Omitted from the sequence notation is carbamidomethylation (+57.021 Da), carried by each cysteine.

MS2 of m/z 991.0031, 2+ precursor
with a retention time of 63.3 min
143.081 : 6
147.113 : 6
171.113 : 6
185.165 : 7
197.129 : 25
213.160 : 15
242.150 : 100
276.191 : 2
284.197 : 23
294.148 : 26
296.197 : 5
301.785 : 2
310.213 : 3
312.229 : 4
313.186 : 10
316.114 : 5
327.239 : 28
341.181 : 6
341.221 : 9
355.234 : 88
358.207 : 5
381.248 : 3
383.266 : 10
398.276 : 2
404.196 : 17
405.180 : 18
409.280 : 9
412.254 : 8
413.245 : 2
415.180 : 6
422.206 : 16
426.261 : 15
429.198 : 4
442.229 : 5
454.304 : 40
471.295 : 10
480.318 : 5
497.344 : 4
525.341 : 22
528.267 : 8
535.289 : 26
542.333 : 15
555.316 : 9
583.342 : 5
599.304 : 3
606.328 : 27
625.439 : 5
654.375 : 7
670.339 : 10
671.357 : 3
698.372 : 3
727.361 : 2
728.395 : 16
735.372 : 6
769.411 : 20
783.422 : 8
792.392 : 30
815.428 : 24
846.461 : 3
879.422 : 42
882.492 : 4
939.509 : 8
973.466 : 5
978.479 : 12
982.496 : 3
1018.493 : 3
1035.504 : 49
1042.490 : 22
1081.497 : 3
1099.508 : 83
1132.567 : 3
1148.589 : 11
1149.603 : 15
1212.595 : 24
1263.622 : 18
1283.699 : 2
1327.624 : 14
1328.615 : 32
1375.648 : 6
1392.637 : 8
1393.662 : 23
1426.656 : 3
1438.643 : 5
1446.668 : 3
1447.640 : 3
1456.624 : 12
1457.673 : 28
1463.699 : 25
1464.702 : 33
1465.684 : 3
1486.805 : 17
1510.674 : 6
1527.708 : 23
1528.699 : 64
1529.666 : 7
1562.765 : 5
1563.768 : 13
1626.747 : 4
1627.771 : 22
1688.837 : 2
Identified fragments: y1 +K 147.113, y2 +M(ox) 294.148, y3 +Q 422.206, y4 +L 535.289, y5 +A 606.328, y6 +E 735.372, y7 +G 792.392, y8 +S 879.422, y9 +Y 1042.490, y10 +G 1099.508, y11 +L 1212.595, y12 +D 1327.624, y14 +AE 1527.708, y15 +V 1626.747, b2 +AA 143.081, b3 +V 242.150, b4 +L 355.234, b5 +V 454.304, b6 +A 525.341, b7 +E 654.375, b8 +D 769.411, b9 +L 882.492, b10 +G 939.509, y3-CH4SO 358.207, y3-H2O 404.196, y3-NH3 405.180, y4-CH4SO 471.295, y5-CH4SO 542.333, y7-CH4SO 728.395, y8-CH4SO 815.428, y10-CH4SO 1035.504, y10-H2O 1081.497, y11-CH4SO 1148.589, y12-CH4SO 1263.622, y13-H2O 1438.643, y14-CH4SO 1463.699, y14-NH3 1510.674, y15-CH4SO 1562.765, a4 327.239, a6 497.344, prec-NH3(2+) 982.496, int. AV 171.113, int. VL-CO 185.165, int. VL 213.160, int. AVL 284.197, int. VLV 312.229, int. ALQ 313.186, int. AED 316.114, int. AVLV 383.266, int. VAED 415.180, int. AEDL 429.198, int. EALQ 442.229, y11-CH4SO iso1 1149.603, y14-CH4SO iso1 1464.702
Hits:
1. AAVLVAEDLGYSGEALQM(ox)K (99%)
Chemical formula: C86H141N21O30S | Monoisotopic mass: 1979.9874 Da | Error: +2.1 ppm | Explained intensity: 71% | Bond coverage: 17 of 18 | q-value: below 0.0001 | Protein: Glucose-methanol-choline oxidoreductase N-terminal domain-containing protein (SMACR_06860, A0A8S8Z9Q7) | Residues: 632-650 | Taxon: Sordaria macrospora | Residues whose order the peaks leave open: none

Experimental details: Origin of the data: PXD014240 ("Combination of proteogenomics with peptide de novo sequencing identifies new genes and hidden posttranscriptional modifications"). The biological source of the sample is Sordaria macrospora. The sample was digested using trypsin.